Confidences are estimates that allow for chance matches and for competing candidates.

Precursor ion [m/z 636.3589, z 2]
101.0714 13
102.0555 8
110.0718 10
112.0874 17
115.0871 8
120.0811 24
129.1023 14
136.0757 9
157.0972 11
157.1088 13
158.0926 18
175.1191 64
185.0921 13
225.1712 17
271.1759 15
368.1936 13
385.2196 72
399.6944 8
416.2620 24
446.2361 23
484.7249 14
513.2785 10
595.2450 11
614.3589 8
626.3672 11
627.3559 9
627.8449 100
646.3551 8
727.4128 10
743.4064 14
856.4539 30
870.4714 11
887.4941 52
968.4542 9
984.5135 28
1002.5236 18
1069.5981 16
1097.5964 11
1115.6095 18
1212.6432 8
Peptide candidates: {"RIDQIIN[+0.9840]RSR": 0.25, "REVAVTPGSSLR": 0.20, "RIQDIINR[+0.9840]SR": 0.20}
Neutral mass: 1270.703 Da
Peak labels (first sequence):
175.12: y1 +R
646.36: y5
887.49: y7 +QI
1002.52: y8 +D
1115.61: y9 +I
385.22: b3 +RID
513.28: b4 +Q
626.37: b5 +I
1097.60: b9
157.11: y1-H2O
158.09: y1-NH3
870.47: y7-NH3
984.51: y8-H2O
368.19: b3-NH3
1069.60: a9
627.36: precursor-H2O++
627.84: precursor-NH3++
101.07: immonium Q
112.09: immonium R-NH3

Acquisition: Origin (species): Drosophila melanogaster. Experimental condition: strain: w1118; material: ovary; genotype: wild type (control); time: 3-5 days old; treatment: Nxf3 immunoprecipitation; extract: anti-Nxf3 immunoprecipitate, on-bead trypsin digest. The peptides result from digestion with trypsin. The measurements used Q Exactive HF as the mass spectrometer and HCD for fragmentation.